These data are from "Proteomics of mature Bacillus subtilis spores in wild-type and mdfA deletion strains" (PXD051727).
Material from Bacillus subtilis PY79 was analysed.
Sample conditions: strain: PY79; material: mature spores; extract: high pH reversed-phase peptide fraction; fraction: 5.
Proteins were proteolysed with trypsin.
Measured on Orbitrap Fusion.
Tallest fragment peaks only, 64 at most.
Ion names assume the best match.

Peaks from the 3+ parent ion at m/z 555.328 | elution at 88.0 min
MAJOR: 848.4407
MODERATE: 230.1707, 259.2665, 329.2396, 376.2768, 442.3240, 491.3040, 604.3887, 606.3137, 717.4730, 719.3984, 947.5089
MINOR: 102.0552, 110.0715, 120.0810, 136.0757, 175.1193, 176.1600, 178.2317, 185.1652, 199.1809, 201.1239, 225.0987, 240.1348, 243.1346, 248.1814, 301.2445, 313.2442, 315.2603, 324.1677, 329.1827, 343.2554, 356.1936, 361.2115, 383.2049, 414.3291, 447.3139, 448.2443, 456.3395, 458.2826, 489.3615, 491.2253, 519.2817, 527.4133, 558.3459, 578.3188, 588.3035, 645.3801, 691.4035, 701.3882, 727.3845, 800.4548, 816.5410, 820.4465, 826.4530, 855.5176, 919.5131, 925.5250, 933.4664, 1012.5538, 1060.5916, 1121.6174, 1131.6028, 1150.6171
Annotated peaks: {"immonium E": 102.0552, "internal-SI": 201.1239, "cleaved tag": 230.1707, "internal-IE": 243.1346, "b_1": 361.2115, "y_1": 376.2768, "b_2": 448.2443, "y_2": 491.3040, "b_3": 519.2817, "a_4": 578.3188, "b_4-H2O": 588.3035, "y_3": 604.3887, "b_4": 606.3137, "a_5": 691.4035, "b_5-H2O": 701.3882, "y_4": 717.4730, "b_5": 719.3984, "y_5": 816.5410, "a_6": 820.4465, "b_6": 848.4407, "a_7": 919.5131, "b_7": 947.5089, "b_8": 1060.5916}
Peptide call: [TMT6plex]-MSASIEVLLDK[TMT6plex] - very high
Calculated mass: 1662.9632 Da | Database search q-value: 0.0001 | Source protein: Sporulation-specific protease YabG (yabG, P37548) | Residues: 145-155 | Organism: Bacillus subtilis | Precursor neutral mass: 1662.962 Da